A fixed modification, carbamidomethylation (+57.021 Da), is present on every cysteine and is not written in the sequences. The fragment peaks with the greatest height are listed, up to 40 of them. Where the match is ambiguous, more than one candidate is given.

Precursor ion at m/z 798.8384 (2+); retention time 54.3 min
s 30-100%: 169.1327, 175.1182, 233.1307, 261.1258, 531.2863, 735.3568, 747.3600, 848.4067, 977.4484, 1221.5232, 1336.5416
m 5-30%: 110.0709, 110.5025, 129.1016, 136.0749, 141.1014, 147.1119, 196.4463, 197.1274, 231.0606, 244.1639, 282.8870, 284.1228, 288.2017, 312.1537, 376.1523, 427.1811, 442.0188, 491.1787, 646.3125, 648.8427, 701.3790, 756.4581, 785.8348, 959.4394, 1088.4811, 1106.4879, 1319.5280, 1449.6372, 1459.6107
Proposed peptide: M[Oxidation]LDDEETTDNELR
Estimated confidence: 99%
Mods: oxidation on M1
Molecular formula: C62H101N17O30S
Monoisotopic mass: 1595.6621 Da
Mass error: +0.1 ppm
Explained intensity: 73%
Cleavages seen: 11 of 12
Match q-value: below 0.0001
Species: Sparus aurata
Matched peaks:
| m/z | ion |
|---|---|
| 175.12 | y(1) |
| 197.13 | b(2)-CH4SO |
| 231.06 | int(DD) |
| 233.13 | a(2) |
| 261.13 | b(2) |
| 288.20 | y(2) |
| 312.15 | b(3)-CH4SO |
| 376.15 | b(3) |
| 427.18 | b(4)-CH4SO |
| 491.18 | b(4) |
| 531.29 | y(4) |
| 646.31 | y(5) |
| 747.36 | y(6) |
| 848.41 | y(7) |
| 959.44 | y(8)-H2O |
| 977.45 | y(8) |
| 1088.48 | y(9)-H2O |
| 1106.49 | y(9) |
| 1221.52 | y(10) |
| 1319.53 | y(11)-NH3 |
| 1336.54 | y(11) |
| 1449.64 | y(12) |

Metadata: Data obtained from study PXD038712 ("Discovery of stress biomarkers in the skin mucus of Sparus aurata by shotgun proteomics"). The sample originates from Sparus aurata. The sample: material: skin mucus; treatment: repeated net-handling. Digested with trypsin. Instrument: Q Exactive.